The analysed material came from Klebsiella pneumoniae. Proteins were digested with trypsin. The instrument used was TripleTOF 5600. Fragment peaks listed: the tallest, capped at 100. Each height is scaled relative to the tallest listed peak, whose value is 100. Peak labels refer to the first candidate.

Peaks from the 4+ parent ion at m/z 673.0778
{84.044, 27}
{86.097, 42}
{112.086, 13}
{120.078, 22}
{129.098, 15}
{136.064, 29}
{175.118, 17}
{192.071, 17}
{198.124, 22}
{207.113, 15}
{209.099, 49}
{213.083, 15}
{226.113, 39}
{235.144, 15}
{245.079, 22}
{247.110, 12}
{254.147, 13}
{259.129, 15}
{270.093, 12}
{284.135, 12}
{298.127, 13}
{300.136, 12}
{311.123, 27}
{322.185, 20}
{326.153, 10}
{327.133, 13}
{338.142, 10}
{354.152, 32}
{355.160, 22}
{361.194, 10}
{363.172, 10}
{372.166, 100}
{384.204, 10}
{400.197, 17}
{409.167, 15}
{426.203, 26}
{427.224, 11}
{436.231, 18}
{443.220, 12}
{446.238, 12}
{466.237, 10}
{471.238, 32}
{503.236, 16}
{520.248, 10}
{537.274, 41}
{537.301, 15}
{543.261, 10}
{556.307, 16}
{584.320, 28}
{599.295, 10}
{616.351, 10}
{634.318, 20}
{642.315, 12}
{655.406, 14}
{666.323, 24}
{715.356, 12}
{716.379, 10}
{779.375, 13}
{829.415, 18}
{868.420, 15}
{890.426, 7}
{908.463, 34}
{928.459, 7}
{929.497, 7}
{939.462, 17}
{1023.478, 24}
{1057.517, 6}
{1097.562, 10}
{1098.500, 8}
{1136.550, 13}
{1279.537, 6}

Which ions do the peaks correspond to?
175.118	y1 +R
322.185	y2 +F
436.231	y3 +N
537.274	y4 +T
666.323	y5 +E
908.463	y7 +EL
1023.478	y8 +D
1136.550	y9 +I
209.099	b2 +AH
372.166	b3 +Y
471.238	b4 +V
584.320	b5 +L
715.356	b6 +M
829.415	b7 +N
928.459	b8 +V
1057.517	b9 +E
520.248	y4-NH3
890.426	y7-H2O
503.236	y8-H2O^2+
354.152	b3-H2O
245.079	internal DE
355.160	internal PQE
400.197	internal HYV
84.044	imm(E-H2O)
86.097	imm(L/I)
112.086	imm(R-NH3)
120.078	imm(F)

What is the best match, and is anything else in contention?
- AHYVLMNVEAPQEAIDELETNFR, 99%

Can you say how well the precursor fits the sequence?
The theoretical m/z is 673.0786, which gives an error of -1.2 ppm.

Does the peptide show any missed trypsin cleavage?
No missed cleavages.

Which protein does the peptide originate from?
Small ribosomal subunit protein bS6 (rpsF, A6THB1), residues 57 to 79.